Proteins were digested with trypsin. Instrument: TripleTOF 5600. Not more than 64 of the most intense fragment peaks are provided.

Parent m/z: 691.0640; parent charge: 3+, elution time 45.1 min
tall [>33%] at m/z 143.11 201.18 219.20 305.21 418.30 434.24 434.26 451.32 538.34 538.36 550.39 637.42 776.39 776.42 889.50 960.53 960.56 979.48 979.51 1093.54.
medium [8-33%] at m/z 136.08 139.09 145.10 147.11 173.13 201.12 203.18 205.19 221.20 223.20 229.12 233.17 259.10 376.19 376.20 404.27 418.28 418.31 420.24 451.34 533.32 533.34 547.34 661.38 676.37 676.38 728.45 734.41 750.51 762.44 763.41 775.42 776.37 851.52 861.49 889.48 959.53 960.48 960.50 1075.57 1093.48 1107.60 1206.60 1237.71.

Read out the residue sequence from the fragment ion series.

The precursor ion (m/z 691.0640, charge 3+) has a neutral mass of 2070.170 Da.

With water plus a proton (19.018) as the starting point, the y ladder from the C-terminus reads:
y1 451.32: +432.30 = K(+304.21)
y3 637.42: +186.10 = a gap, perhaps S + V
y5 851.52: +214.10 = a gap, perhaps D + V
Intact peptide (MH+) less the final y ion: 1219.66 = a gap of unknown composition

b ladder (N-terminus first), start = proton (1.007):
b1 434.26: +433.25 = E with the terminal +304.21
b2 533.32: +99.06 = V
b3 661.38: +128.06 = Q
b4 776.42: +115.04 = D
b5 889.50: +113.08 = L/I
b6 960.53: +71.03 = A
b7 1107.60: +147.07 = F

From b 1107.60, y 851.52 and the neutral mass: 113.06 = L/I

The steps fix (+304.21)-EVQDLAFL{214.10}{186.10}K(+304.21), where a mass stands for residues that they leave open. Leu and Ile weigh the same, so both are written L.

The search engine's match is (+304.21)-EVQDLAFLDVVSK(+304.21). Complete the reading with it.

214.10: DV, 214.095 by calculation
186.10: VS, 186.100 by calculation
Its calculated mass is 2070.182 Da, and the precursor gives 2070.170.

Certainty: very likely
Ion assignments:
  305.21 intact tag
  376.19 internal FLD
  434.26 b1
  451.32 y1
  533.32 b2
  547.34 y7-H2O 2+
  637.42 y3
  661.38 b3
  776.42 b4
  851.52 y5
  889.50 b5
  960.53 b6
  1107.60 b7